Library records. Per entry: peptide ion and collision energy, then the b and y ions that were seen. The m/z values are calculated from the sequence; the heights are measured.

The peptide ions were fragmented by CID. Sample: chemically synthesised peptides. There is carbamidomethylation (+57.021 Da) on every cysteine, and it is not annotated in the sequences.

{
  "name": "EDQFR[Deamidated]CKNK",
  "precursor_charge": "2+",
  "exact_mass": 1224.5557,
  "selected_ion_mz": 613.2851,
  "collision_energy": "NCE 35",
  "peaks": {"245.0768": [4, "b2"],"261.1557": [15, "y2"],"275.1443": [1, "y4++"],"419.1634": [11, "b6++"],"427.2211": [21, "y6++"],"483.2109": [2, "b7++"],"491.2504": [92, "y7++"],"540.2324": [53, "b8++"],"548.7639": [29, "y8++"],"549.2814": [100, "y4"],"837.3196": [11, "b6"],"853.4349": [8, "y6"],"965.4146": [23, "b7"],"981.4935": [1, "y7"],"1079.4575": [19, "b8"]}
}

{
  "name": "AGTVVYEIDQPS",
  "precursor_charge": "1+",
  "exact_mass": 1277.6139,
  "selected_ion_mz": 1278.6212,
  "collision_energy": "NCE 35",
  "peaks": {"428.2504": [1, "b5"],"591.3137": [2, "b6"],"688.3148": [2, "y6"],"720.3563": [9, "b7"],"833.4404": [18, "b8"],"851.3781": [2, "y7"],"948.4673": [21, "b9"],"950.4465": [1, "y8"],"1076.5259": [100, "b10"],"1173.5786": [3, "b11"]}
}

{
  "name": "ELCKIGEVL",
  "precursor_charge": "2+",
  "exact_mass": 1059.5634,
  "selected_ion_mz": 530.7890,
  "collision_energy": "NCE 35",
  "peaks": {"231.1703": [100, "y2"],"243.1339": [15, "b2"],"360.2129": [12, "y3"],"403.1646": [12, "b3"],"409.7257": [37, "y7++"],"415.7075": [2, "b7++"],"417.2344": [76, "y4"],"465.2417": [46, "b8++"],"466.2677": [24, "y8++"],"644.3436": [15, "b5"],"658.4134": [88, "y6"],"701.3651": [5, "b6"],"818.4440": [61, "y7"],"830.4077": [29, "b7"],"929.4761": [15, "b8"]}
}

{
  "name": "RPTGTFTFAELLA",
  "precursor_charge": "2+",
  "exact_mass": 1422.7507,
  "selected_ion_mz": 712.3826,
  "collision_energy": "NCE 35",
  "peaks": {"516.3028": [1, "y5"],"554.7747": [13, "b10++"],"611.3168": [68, "b11++"],"660.3464": [2, "b6"],"667.8588": [100, "b12++"],"908.4625": [2, "b8"],"979.4996": [2, "b9"],"1108.5422": [6, "b10"],"1221.6262": [8, "b11"]}
}

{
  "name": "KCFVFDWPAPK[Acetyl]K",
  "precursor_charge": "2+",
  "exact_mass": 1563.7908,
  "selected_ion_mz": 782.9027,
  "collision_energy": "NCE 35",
  "peaks": {"289.1329": [2, "b2"],"317.2183": [5, "y2"],"384.7238": [2, "y6++"],"399.1862": [1, "b6++"],"414.2711": [29, "y3"],"436.2013": [3, "b3"],"485.3082": [3, "y4"],"515.7715": [3, "y8++"],"535.2697": [5, "b4"],"565.3057": [1, "y9++"],"576.2708": [4, "b9++"],"582.3610": [23, "y5"],"638.8398": [6, "y10++"],"682.3381": [6, "b5"],"709.8499": [26, "b11++"],"718.8552": [100, "y11++"],"768.4403": [53, "y6"],"797.3651": [35, "b6"],"883.4672": [11, "y7"],"983.4444": [20, "b7"],"1030.5356": [19, "y8"],"1080.4972": [4, "b8"],"1129.6040": [11, "y9"],"1151.5343": [31, "b9"],"1248.5870": [2, "b10"],"1276.6725": [11, "y10"],"1418.6925": [9, "b11"],"1436.7031": [59, "y11"]}
}

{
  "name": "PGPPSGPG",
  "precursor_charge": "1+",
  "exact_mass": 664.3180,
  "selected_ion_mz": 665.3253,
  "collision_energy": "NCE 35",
  "peaks": {"349.1870": [2, "b4"],"414.1983": [5, "y5"],"436.2191": [3, "b5"],"493.2405": [17, "b6"],"511.2511": [100, "y6"],"568.2725": [7, "y7"],"590.2933": [3, "b7"]}
}

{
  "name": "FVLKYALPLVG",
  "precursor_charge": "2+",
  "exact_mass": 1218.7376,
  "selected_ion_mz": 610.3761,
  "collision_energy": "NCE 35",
  "peaks": {"247.1441": [2, "b2"],"385.2445": [33, "y4"],"466.7838": [5, "b8++"],"488.3231": [3, "b4"],"498.3286": [10, "y5"],"523.3259": [21, "b9++"],"572.8601": [100, "b10++"],"722.4236": [12, "b6"],"732.4291": [2, "y7"],"835.5076": [48, "b7"],"973.6081": [4, "y9"],"1045.6444": [18, "b9"]}
}

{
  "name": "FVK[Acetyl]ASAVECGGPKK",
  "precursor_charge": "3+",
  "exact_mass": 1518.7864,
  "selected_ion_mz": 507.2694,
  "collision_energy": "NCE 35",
  "peaks": {"247.1441": [5, "b2"],"323.6816": [2, "b6++"],"388.1920": [1, "y7++"],"417.2496": [8, "b3"],"437.7371": [1, "b8++"],"473.2448": [1, "y9++"],"486.3035": [3, "y5"],"488.2867": [2, "b4"],"516.7607": [3, "y10++"],"552.2793": [29, "y11++"],"637.3321": [100, "y12++"],"646.3559": [8, "b6"],"687.3477": [12, "b13++"],"745.4243": [2, "b7"],"775.3767": [3, "y7"],"874.4669": [1, "b8"],"1032.5143": [1, "y10"]}
}

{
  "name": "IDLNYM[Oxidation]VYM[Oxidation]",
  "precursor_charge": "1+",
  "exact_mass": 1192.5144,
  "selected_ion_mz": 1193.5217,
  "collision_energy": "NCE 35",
  "peaks": {"428.1850": [4, "y3"],"456.2453": [2, "b4"],"575.2204": [40, "y4"],"619.3086": [13, "b5"],"738.2837": [33, "y5"],"766.3440": [46, "b6"],"852.3267": [14, "y6"],"865.4124": [100, "b7"],"965.4107": [26, "y7"],"1028.4757": [93, "b8"],"1080.4376": [2, "y8"]}
}

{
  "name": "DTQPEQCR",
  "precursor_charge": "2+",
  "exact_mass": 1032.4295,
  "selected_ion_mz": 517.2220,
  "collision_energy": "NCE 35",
  "peaks": {"175.1190": [2, "y1"],"217.0819": [4, "b2"],"335.1496": [4, "y2"],"345.1405": [10, "b3"],"409.1847": [18, "y6++"],"442.1932": [1, "b4"],"459.7085": [3, "y7++"],"463.2082": [3, "y3"],"592.2508": [3, "y4"],"689.3035": [100, "y5"],"699.2944": [2, "b6"],"817.3621": [5, "y6"]}
}